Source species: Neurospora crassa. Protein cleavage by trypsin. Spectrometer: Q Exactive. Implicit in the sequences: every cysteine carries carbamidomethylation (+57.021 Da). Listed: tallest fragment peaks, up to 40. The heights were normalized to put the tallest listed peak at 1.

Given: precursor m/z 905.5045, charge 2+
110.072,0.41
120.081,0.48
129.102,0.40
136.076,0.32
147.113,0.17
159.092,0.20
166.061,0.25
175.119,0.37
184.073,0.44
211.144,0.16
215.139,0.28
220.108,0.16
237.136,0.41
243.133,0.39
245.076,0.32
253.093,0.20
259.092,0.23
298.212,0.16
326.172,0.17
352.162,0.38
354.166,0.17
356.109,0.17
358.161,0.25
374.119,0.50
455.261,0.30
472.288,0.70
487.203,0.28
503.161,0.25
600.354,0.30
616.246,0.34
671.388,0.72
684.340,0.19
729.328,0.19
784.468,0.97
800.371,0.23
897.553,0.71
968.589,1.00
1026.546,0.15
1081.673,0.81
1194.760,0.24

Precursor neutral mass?
Subtract 1.00728 from the m/z and multiply the result by 2: 1808.994 Da.

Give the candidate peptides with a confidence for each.
IEDEEILAILAQPLSR
Probability: 99%

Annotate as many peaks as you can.
175.12 -> y1 | 472.29 -> y4 | 671.39 -> y6 | 784.47 -> y7 | 897.55 -> y8 | 968.59 -> y9 | 1081.67 -> y10 | 1194.76 -> y11 | 243.13 -> b2 | 358.16 -> b3 | 487.20 -> b4 | 616.25 -> b5 | 729.33 -> b6 | 455.26 -> y4-NH3 | 215.14 -> a2 | 211.14 -> internal PL | 245.08 -> internal ED | 259.09 -> internal EE | 298.21 -> internal ILA | 356.11 -> internal EDE-H2O | 374.12 -> internal EDE | 503.16 -> internal EDEE

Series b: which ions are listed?
b2, b3, b4, b5 and b6.

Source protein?
Curved DNA-binding protein (NCU00422, U9W548), residues 371 to 386.

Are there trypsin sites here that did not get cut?
It has none.